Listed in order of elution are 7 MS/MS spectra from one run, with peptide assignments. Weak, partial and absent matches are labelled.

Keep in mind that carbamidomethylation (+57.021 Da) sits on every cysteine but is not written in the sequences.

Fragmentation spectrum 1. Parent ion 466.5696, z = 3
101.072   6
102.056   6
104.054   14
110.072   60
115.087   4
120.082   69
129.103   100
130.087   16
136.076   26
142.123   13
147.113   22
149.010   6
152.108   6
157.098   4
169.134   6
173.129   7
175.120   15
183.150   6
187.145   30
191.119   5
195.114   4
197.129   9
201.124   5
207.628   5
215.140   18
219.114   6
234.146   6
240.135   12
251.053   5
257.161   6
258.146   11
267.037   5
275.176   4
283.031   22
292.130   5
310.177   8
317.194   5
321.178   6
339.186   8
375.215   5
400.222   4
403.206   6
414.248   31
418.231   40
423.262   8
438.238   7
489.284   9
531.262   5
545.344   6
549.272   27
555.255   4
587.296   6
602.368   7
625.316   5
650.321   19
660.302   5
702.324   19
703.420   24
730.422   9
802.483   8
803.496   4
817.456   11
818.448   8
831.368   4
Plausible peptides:
1) FARPDDEKYQK with an M+1 precursor 99%
Monoisotopic mass: 1395.6783 Da; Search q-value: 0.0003
Identified fragments:
101.072   6 (Q immonium)
102.056   6 (E immonium)
104.054   14 (none)
110.072   60 (none)
115.087   4 (none)
120.082   69 (F immonium)
129.103   100 (y1-H2O)
130.087   16 (y1-NH3)
136.076   26 (Y immonium)
142.123   13 (none)
147.113   22 (y1)
149.010   6 (none)
152.108   6 (none)
157.098   4 (none)
169.134   6 (none)
173.129   7 (none)
175.120   15 (none)
183.150   6 (none)
187.145   30 (none)
191.119   5 (a2)
195.114   4 (none)
197.129   9 (none)
201.124   5 (none)
207.628   5 (none)
215.140   18 (none)
219.114   6 (b2)
234.146   6 (none)
240.135   12 (none)
251.053   5 (none)
257.161   6 (y2-H2O)
258.146   11 (y2-NH3)
267.037   5 (none)
275.176   4 (y2)
283.031   22 (none)
292.130   5 (none)
310.177   8 (none)
317.194   5 (none)
321.178   6 (none)
339.186   8 (y5-H2O++)
375.215   5 (b3)
400.222   4 (none)
403.206   6 (none)
414.248   31 (none)
418.231   40 (none)
423.262   8 (none)
438.238   7 (y3)
489.284   9 (none)
531.262   5 (none)
545.344   6 (none)
549.272   27 (int EKYQ)
555.255   4 (none)
587.296   6 (b5)
602.368   7 (none)
625.316   5 (y10++)
650.321   19 (none)
660.302   5 (none)
702.324   19 (b6)
703.420   24 (none)
730.422   9 (none)
802.483   8 (none)
803.496   4 (none)
817.456   11 (none)
818.448   8 (none)
831.368   4 (b7)

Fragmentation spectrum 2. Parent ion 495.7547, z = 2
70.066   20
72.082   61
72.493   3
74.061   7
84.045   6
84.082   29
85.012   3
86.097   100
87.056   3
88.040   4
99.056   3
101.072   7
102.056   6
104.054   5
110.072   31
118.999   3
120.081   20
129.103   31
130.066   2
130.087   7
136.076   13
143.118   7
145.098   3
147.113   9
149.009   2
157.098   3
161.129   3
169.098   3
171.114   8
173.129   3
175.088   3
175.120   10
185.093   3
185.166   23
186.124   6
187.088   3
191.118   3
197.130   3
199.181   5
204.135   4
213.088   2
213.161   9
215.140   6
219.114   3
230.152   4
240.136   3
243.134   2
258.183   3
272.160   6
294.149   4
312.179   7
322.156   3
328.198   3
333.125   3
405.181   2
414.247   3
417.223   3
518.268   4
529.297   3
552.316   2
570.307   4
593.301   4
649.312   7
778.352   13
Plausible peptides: no peptide assigned

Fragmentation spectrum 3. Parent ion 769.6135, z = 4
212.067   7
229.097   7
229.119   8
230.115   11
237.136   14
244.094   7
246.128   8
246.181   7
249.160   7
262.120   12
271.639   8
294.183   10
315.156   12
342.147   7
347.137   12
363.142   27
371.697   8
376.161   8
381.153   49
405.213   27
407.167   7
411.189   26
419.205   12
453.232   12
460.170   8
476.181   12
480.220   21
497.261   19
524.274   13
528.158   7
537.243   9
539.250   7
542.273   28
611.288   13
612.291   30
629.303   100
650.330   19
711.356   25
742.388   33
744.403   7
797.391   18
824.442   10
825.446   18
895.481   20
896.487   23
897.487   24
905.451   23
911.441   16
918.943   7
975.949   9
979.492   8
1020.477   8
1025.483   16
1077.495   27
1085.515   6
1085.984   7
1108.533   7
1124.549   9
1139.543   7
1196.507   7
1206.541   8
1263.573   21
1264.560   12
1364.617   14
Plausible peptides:
1) NEHVGLFNNVDNKTQTGEGDYISHTER with an M+1 precursor 95%
Monoisotopic mass: 3073.4126 Da; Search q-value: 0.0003
Identified fragments:
212.067   7 (none)
229.097   7 (none)
229.119   8 (none)
230.115   11 (int TQ)
237.136   14 (int HV)
244.094   7 (b2)
246.128   8 (none)
246.181   7 (none)
249.160   7 (none)
262.120   12 (int FN)
271.639   8 (y4++)
294.183   10 (none)
315.156   12 (y5++)
342.147   7 (none)
347.137   12 (none)
363.142   27 (b3-H2O)
371.697   8 (y6++)
376.161   8 (int FNN)
381.153   49 (b3)
405.213   27 (y3)
407.167   7 (none)
411.189   26 (none)
419.205   12 (none)
453.232   12 (y7++)
460.170   8 (none)
476.181   12 (none)
480.220   21 (b4)
497.261   19 (none)
524.274   13 (none)
528.158   7 (none)
537.243   9 (b5)
539.250   7 (y9++)
542.273   28 (y4)
611.288   13 (y5-H2O)
612.291   30 (y5-H2O isotope)
629.303   100 (y5)
650.330   19 (b6)
711.356   25 (none)
742.388   33 (y6)
744.403   7 (none)
797.391   18 (b7)
824.442   10 (none)
825.446   18 (none)
895.481   20 (none)
896.487   23 (none)
897.487   24 (none)
905.451   23 (y7)
911.441   16 (b8)
918.943   7 (none)
975.949   9 (y17++)
979.492   8 (none)
1020.477   8 (y8)
1025.483   16 (b9)
1077.495   27 (y9)
1085.515   6 (b20++)
1085.984   7 (none)
1108.533   7 (none)
1124.549   9 (b10)
1139.543   7 (none)
1196.507   7 (none)
1206.541   8 (y10)
1263.573   21 (y11)
1264.560   12 (none)
1364.617   14 (y12)

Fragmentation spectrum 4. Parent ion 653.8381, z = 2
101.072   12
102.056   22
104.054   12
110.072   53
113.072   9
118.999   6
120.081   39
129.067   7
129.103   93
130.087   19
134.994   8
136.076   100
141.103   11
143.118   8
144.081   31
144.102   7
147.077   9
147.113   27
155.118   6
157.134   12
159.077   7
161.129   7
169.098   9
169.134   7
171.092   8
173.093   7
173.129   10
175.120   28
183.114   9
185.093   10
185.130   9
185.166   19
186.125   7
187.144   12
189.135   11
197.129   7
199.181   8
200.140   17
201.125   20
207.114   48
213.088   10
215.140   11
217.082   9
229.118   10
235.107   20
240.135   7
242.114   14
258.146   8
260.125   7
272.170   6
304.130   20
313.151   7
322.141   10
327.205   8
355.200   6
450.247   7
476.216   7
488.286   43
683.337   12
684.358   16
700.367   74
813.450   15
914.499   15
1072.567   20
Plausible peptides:
1) AYSATIPDGIE[Methyl]R 80%
2) AYSATIPDGIER[Methyl] 5%
3) something unlisted 15%
Positional isomers that this scan does not fully resolve.
Identified fragments for the leading candidate:
101.072   12 (none)
102.056   22 (none)
104.054   12 (none)
110.072   53 (none)
113.072   9 (none)
118.999   6 (none)
120.081   39 (none)
129.067   7 (none)
129.103   93 (none)
130.087   19 (none)
134.994   8 (none)
136.076   100 (Y immonium)
141.103   11 (none)
143.118   8 (none)
144.081   31 (none)
144.102   7 (none)
147.077   9 (none)
147.113   27 (none)
155.118   6 (none)
157.134   12 (none)
159.077   7 (none)
161.129   7 (none)
169.098   9 (none)
169.134   7 (none)
171.092   8 (none)
173.093   7 (none)
173.129   10 (none)
175.120   28 (y1)
183.114   9 (none)
185.093   10 (none)
185.130   9 (none)
185.166   19 (none)
186.125   7 (none)
187.144   12 (none)
189.135   11 (none)
197.129   7 (none)
199.181   8 (none)
200.140   17 (none)
201.125   20 (none)
207.114   48 (a2)
213.088   10 (none)
215.140   11 (none)
217.082   9 (none)
229.118   10 (none)
235.107   20 (b2)
240.135   7 (none)
242.114   14 (int SAT-H2O)
258.146   8 (none)
260.125   7 (int SAT)
272.170   6 (none)
304.130   20 (b3-H2O)
313.151   7 (none)
322.141   10 (b3)
327.205   8 (none)
355.200   6 (none)
450.247   7 (none)
476.216   7 (b5-H2O)
488.286   43 (y4)
683.337   12 (y6-NH3)
684.358   16 (none)
700.367   74 (y6)
813.450   15 (y7)
914.499   15 (y8)
1072.567   20 (y10)

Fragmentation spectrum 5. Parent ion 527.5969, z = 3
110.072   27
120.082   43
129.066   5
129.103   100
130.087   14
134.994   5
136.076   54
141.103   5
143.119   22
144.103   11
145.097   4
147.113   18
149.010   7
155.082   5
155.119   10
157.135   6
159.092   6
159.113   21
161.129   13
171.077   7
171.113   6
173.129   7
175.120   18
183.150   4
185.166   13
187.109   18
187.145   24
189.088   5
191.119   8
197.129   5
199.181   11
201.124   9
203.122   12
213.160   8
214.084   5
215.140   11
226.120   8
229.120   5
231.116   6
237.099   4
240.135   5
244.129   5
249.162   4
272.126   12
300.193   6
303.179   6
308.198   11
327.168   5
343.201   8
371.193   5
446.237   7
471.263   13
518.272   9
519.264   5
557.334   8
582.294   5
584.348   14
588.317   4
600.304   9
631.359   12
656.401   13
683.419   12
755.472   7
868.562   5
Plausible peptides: not identified

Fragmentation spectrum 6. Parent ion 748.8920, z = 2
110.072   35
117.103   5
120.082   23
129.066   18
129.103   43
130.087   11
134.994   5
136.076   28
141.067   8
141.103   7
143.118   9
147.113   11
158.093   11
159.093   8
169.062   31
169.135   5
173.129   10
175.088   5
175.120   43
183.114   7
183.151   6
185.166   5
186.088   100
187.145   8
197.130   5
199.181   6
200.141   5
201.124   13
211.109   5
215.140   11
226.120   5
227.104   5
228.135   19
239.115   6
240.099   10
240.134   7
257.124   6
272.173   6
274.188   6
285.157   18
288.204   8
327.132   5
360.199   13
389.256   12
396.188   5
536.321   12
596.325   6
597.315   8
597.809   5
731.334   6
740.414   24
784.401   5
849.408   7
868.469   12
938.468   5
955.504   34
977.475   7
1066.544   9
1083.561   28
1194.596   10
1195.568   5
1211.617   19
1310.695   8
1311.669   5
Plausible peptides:
1) GQVQQSQGFFTLR with an M+1 precursor 99%
Monoisotopic mass: 1494.7579 Da; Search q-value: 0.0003
Identified fragments:
110.072   35 (none)
117.103   5 (none)
120.082   23 (F immonium)
129.066   18 (none)
129.103   43 (none)
130.087   11 (none)
134.994   5 (none)
136.076   28 (none)
141.067   8 (none)
141.103   7 (none)
143.118   9 (none)
147.113   11 (none)
158.093   11 (a2)
159.093   8 (none)
169.062   31 (b2-NH3)
169.135   5 (none)
173.129   10 (none)
175.088   5 (none)
175.120   43 (y1)
183.114   7 (none)
183.151   6 (none)
185.166   5 (none)
186.088   100 (b2)
187.145   8 (int TL-CO)
197.130   5 (int TL-H2O)
199.181   6 (none)
200.141   5 (int QV-CO)
201.124   13 (none)
211.109   5 (none)
215.140   11 (int TL)
226.120   5 (none)
227.104   5 (none)
228.135   19 (int QV)
239.115   6 (none)
240.099   10 (none)
240.134   7 (none)
257.124   6 (int QQ)
272.173   6 (none)
274.188   6 (none)
285.157   18 (b3)
288.204   8 (y2)
327.132   5 (none)
360.199   13 (none)
389.256   12 (y3)
396.188   5 (b4-NH3)
536.321   12 (y4)
596.325   6 (none)
597.315   8 (y10-H2O++)
597.809   5 (none)
731.334   6 (none)
740.414   24 (y6)
784.401   5 (none)
849.408   7 (none)
868.469   12 (y7)
938.468   5 (y8-NH3)
955.504   34 (y8)
977.475   7 (none)
1066.544   9 (y9-NH3)
1083.561   28 (y9)
1194.596   10 (y10-NH3)
1195.568   5 (none)
1211.617   19 (y10)
1310.695   8 (y11)
1311.669   5 (none)

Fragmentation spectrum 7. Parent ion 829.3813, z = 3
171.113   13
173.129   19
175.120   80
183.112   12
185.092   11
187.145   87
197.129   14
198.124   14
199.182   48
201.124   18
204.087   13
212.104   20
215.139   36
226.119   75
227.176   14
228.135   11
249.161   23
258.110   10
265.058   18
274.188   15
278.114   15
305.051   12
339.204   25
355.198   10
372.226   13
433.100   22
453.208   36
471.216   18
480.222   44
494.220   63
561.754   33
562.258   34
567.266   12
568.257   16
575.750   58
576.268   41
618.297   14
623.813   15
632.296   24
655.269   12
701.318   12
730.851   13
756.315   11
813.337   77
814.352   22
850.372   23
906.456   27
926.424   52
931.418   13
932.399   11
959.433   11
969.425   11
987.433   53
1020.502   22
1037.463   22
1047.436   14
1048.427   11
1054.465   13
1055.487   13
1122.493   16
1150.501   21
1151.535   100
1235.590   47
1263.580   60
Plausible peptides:
1) AATGSFDRDHYLPQLGTSDYDR with an M+1 precursor 90%
Monoisotopic mass: 2484.1306 Da; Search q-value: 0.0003
Identified fragments:
171.113   13 (none)
173.129   19 (none)
175.120   80 (y1)
183.112   12 (none)
185.092   11 (none)
187.145   87 (none)
197.129   14 (none)
198.124   14 (none)
199.182   48 (none)
201.124   18 (none)
204.087   13 (none)
212.104   20 (none)
215.139   36 (none)
226.119   75 (b3-H2O)
227.176   14 (none)
228.135   11 (none)
249.161   23 (none)
258.110   10 (none)
265.058   18 (none)
274.188   15 (none)
278.114   15 (none)
305.051   12 (none)
339.204   25 (int LPQ)
355.198   10 (none)
372.226   13 (none)
433.100   22 (none)
453.208   36 (y3)
471.216   18 (none)
480.222   44 (none)
494.220   63 (none)
561.754   33 (none)
562.258   34 (none)
567.266   12 (y10-H2O++)
568.257   16 (none)
575.750   58 (none)
576.268   41 (y10++)
618.297   14 (none)
623.813   15 (y11-H2O++)
632.296   24 (none)
655.269   12 (y5)
701.318   12 (none)
730.851   13 (none)
756.315   11 (y6)
813.337   77 (y7)
814.352   22 (none)
850.372   23 (none)
906.456   27 (none)
926.424   52 (y8)
931.418   13 (none)
932.399   11 (none)
959.433   11 (none)
969.425   11 (none)
987.433   53 (none)
1020.502   22 (none)
1037.463   22 (y9-NH3)
1047.436   14 (none)
1048.427   11 (none)
1054.465   13 (y9)
1055.487   13 (none)
1122.493   16 (none)
1150.501   21 (none)
1151.535   100 (y10)
1235.590   47 (none)
1263.580   60 (none)

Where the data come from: The study's record names Candidatus Kuenenia stuttgartensis and Candidatus Brocadia sapporoensis. Conditions of this sample: material: enrichment culture biomass. Digestion: trypsin. Note that the data were acquired on Q Exactive with HCD fragmentation.